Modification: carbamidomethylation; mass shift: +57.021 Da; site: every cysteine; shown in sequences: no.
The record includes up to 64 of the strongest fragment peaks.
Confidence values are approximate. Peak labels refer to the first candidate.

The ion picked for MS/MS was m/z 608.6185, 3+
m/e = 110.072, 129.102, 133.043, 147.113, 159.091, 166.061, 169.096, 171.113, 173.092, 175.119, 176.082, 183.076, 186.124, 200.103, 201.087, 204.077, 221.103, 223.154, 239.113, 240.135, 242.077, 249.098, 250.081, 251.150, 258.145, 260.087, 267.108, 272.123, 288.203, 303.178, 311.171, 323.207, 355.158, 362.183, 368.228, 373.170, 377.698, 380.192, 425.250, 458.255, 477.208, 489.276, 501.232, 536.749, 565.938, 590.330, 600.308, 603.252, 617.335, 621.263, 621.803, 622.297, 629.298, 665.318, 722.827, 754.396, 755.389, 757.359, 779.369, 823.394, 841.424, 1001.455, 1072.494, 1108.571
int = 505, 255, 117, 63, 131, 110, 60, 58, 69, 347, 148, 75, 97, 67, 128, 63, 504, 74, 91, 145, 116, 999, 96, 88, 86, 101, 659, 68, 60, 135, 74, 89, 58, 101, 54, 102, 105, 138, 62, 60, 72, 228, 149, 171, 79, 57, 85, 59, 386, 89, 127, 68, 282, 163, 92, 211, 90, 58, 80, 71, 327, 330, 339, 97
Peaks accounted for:
y1 +R	175.119
y2 +L	288.203
y4 +NS	489.276
y5 +Q	617.335
y6 +H	754.396
y6++	377.698
y7 +S	841.424
y8 +C	1001.455
y8++	501.232
y9 +A	1072.494
y9++	536.749
y11++ +GL	621.803
y12++ +S	665.318
y13++ +D	722.827
y14++ +L	779.369
b2 +EH	267.108
b3 +L	380.192
b8	823.394
y5-NH3	600.308
b2-H2O	249.098
b3-H2O	362.183
b4-H2O	477.208
b6-H2O	621.263
a2	239.113
internal GL	171.113
internal HL-CO	223.154
internal SGL-H2O	240.135
internal DSG-H2O	242.077
internal HL	251.150
internal SGL	258.145
internal DSG	260.087
internal LDSG	373.170
imm H	110.072
imm C(cam)	133.043
Candidates, best first:
* EHLDSGLACSHQNSLR - very strong, 99%
Precursor mass error: -2.4 ppm | Share of listed intensity explained: 68% | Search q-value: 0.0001 | From protein: Ferrochelatase (NCU08291, Q7SA94) | Protein positions: 381-396 | Species: Neurospora crassa | Observed mass: 1822.834 Da | Order not fixed by the main ion series: E1-H2, G6-L7, N13-S14

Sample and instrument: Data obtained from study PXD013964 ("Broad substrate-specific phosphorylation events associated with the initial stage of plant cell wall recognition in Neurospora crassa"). In terms of species, the sample is from Neurospora crassa. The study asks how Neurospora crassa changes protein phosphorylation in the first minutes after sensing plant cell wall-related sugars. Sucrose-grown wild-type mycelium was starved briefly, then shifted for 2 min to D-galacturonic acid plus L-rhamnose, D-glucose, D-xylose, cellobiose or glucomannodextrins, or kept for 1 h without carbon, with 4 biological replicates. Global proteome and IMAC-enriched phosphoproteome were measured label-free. Experimental condition: strain: FGSC 2489; genotype: wild type; medium: Vogel's salts, pre-grown on 2% sucrose; treatment: glucomannodextrins; dose: 2 mM; time: 2 minute. Digestion was done with trypsin. Instrument: Q Exactive.